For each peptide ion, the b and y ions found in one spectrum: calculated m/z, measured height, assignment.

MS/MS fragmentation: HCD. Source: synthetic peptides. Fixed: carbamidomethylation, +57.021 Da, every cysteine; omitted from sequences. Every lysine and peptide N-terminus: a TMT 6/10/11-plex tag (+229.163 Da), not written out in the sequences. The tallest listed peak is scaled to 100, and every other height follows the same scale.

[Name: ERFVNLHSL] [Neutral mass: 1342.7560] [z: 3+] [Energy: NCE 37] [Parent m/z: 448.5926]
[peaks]
110.071, 100 H immonium
132.102, 16 y1+
219.134, 13 y2+
258.161, 5 b2++
331.695, 2 b3++
356.193, 2 y3+
359.213, 3 b1+
381.229, 4 b4++
438.250, 79 b5++
494.793, 37 b6++
515.314, 6 b2+
563.322, 5 b7++
606.838, 1 b8++
761.451, 1 b4+
875.494, 16 b5+
988.578, 4 b6+

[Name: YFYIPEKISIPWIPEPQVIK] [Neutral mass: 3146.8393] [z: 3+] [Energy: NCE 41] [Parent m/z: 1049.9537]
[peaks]
376.276, 81 y1+
393.234, 51 b1+
407.273, 7 y5++
489.360, 49 y2+
540.302, 66 b2+
588.428, 32 y3+
700.405, 37 b7++
703.365, 100 b3+
716.487, 8 y4+
756.947, 25 b8++
800.463, 62 b9++
813.540, 81 y5+
816.449, 64 b4+
857.005, 16 b10++
905.531, 5 b11++
1039.635, 38 y7+
1042.545, 5 b6+
1152.719, 6 y8+

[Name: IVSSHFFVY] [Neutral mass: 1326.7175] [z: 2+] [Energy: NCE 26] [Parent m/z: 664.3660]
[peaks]
182.081, 1 y1+
281.150, 3 y2+
377.226, 36 b5++
428.218, 2 y3+
450.761, 76 b6++
524.295, 100 b7++
573.829, 60 b8++
616.387, 6 b4+
753.446, 17 b5+
900.514, 9 b6+
1047.583, 2 b7+

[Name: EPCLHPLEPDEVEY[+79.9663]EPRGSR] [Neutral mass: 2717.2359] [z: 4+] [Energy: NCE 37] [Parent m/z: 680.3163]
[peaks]
175.119, 20 y1+
286.667, 48 y5++
319.172, 23 y3+
351.188, 5 y6++
359.213, 35 b1+
433.723, 57 b5++
472.703, 20 y7++
482.250, 12 b6++
537.224, 10 y8++
538.792, 16 b7++
572.326, 26 y5+
586.758, 18 y9++
603.313, 38 b8++
616.296, 52 b3+
618.275, 11 y15+++
651.280, 19 y10++
708.793, 17 y11++
729.380, 96 b4+
757.320, 100 y12++
773.874, 15 b11++
821.841, 9 y13++
866.439, 47 b5+
887.930, 7 b13++
926.909, 18 y15++
944.399, 11 y7+
1073.441, 12 y8+
1172.510, 6 y9+

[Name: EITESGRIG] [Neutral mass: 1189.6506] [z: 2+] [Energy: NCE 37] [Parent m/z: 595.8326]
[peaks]
189.123, 22 y2+
345.224, 4 y3+
359.213, 79 b1+
402.246, 7 y4+
472.297, 44 b2+
489.278, 67 y5+
501.775, 100 b7++
558.317, 5 b8++
573.345, 45 b3+
618.321, 13 y6+
702.387, 82 b4+
719.368, 44 y7+
789.419, 33 b5+
832.452, 66 y8+
846.441, 32 b6+

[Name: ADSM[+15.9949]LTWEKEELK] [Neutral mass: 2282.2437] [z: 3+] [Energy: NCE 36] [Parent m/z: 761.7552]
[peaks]
301.207, 29 b1+
376.276, 86 y1+
416.234, 100 b2+
489.360, 43 y2+
503.266, 29 b3+
552.855, 71 y5++
617.376, 29 y6++
618.402, 43 y3+
710.416, 71 y7++
747.445, 43 y4+
760.940, 57 y8++
817.482, 29 y9++
1104.703, 14 y5+
1233.745, 14 y6+

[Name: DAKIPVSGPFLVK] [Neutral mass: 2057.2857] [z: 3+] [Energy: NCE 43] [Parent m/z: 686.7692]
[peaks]
345.197, 51 b1+
368.252, 5 y4++
376.276, 100 y1+
387.250, 76 b3++
416.234, 17 b2+
443.792, 72 b4++
475.344, 61 y2+
492.318, 23 b5++
541.852, 26 b6++
585.368, 14 b7++
588.428, 32 y3+
613.879, 27 b8++
662.405, 7 b9++
735.497, 12 y4+
735.940, 13 b10++
773.492, 29 b3+
792.482, 3 b11++
832.549, 14 y5+
857.555, 2 y12++
886.576, 14 b4+
889.571, 11 y6+
976.603, 16 y7+
983.629, 2 b5+
1075.671, 2 y8+
1082.697, 2 b6+
1169.729, 2 b7+
1172.724, 14 y9+

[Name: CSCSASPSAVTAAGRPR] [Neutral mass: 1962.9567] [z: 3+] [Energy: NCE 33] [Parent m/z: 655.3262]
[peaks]
175.119, 11 y1+
272.172, 29 y2+
364.712, 18 y7++
390.201, 14 b1+
414.246, 23 y8++
485.294, 21 y4+
541.807, 50 y11++
556.331, 19 y5+
585.323, 19 y12++
627.369, 29 y6+
728.416, 57 y7+
787.889, 32 y16++
795.333, 50 b5+
827.485, 18 y8+
846.903, 18 b15++
882.365, 100 b6+
895.430, 22 b16++
985.554, 14 y10+
1137.487, 22 b9+

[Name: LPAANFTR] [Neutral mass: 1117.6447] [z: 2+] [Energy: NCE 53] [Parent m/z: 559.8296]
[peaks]
175.119, 79 y1+
276.167, 13 y2+
343.254, 100 b1+
423.235, 8 y3+
440.307, 14 b2+
511.344, 45 b3+
537.278, 4 y4+
582.381, 19 b4+
608.315, 6 y5+
679.352, 7 y6+
696.424, 7 b5+
776.405, 13 y7+

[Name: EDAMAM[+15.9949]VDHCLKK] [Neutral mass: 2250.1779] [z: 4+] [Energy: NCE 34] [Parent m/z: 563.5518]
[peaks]
367.270, 10 y2++
376.276, 29 y1+
381.907, 33 y5+++
420.250, 14 y6+++
423.812, 31 y3++
453.272, 5 y7+++
474.240, 15 b2+
502.284, 4 y8+++
503.828, 67 y4++
525.963, 5 y9+++
545.277, 47 b3+
572.357, 100 y5++
623.276, 3 b9++
629.871, 73 y6++
676.317, 56 b4+
679.405, 45 y7++
747.354, 53 b5+
752.923, 6 y8++
894.390, 15 b6+
1108.485, 5 b8+

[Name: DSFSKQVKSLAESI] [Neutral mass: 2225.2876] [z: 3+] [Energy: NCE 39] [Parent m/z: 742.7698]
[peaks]
132.102, 19 y1+
219.134, 32 y2+
345.197, 100 b1+
432.229, 38 b2+
512.297, 33 b5++
576.327, 64 b6++
579.298, 24 b3+
625.861, 42 b7++
666.330, 19 b4+
780.990, 9 y10++
804.490, 12 b8++
824.506, 8 y11++
848.006, 20 b9++
904.548, 8 b10++
941.556, 14 y13++
976.588, 18 y7+
1023.588, 6 b5+
1075.656, 11 y8+
1151.646, 10 b6+
1203.715, 5 y9+
1250.714, 6 b7+

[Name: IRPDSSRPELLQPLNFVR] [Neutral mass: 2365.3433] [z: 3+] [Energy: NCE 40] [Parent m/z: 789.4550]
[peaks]
175.119, 28 y1+
274.187, 2 y2+
343.254, 100 b1+
356.221, 8 b4++
421.256, 2 y3+
499.355, 4 b2+
521.304, 5 b7++
535.299, 3 y4+
634.351, 5 b9++
648.383, 2 y5+
690.893, 2 b10++
711.435, 14 b4+
745.436, 20 y6+
747.435, 6 b11++
798.467, 3 b5+
811.465, 11 b12++
828.465, 14 y14++
859.991, 1 b13++
873.494, 9 y7+
885.499, 3 b6+
916.533, 3 b14++
934.505, 3 y16++
973.555, 9 b15++
986.578, 9 y8+
1099.662, 6 y9+
1228.705, 2 y10+
1325.758, 17 y11+

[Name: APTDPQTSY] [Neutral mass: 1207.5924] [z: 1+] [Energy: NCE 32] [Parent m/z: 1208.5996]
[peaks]
301.207, 19 b1+
398.260, 1 b2+
499.308, 3 b3+
595.272, 8 y5+
614.335, 100 b4+
710.299, 1 y6+
839.446, 5 b6+
908.400, 8 y8+
940.494, 3 b7+
1027.526, 2 b8+

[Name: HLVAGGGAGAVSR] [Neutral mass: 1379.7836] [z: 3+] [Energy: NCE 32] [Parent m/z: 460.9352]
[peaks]
175.119, 8 y1+
184.118, 4 b1++
240.660, 19 b2++
262.151, 7 y2+
280.661, 4 y6++
290.194, 22 b3++
325.713, 13 b4++
354.224, 8 b5++
361.219, 13 y3+
367.229, 79 b1+
382.734, 13 b6++
411.245, 17 b7++
432.257, 12 y4+
446.764, 2 b8++
475.274, 2 b9++
480.313, 100 b2+
489.278, 64 y5+
560.315, 16 y6+
579.382, 31 b3+
617.337, 17 y7+
650.419, 9 b4+
674.358, 27 y8+
707.440, 5 b5+
731.379, 57 y9+
764.462, 4 b6+
802.417, 62 y10+
821.483, 7 b7+
901.485, 2 y11+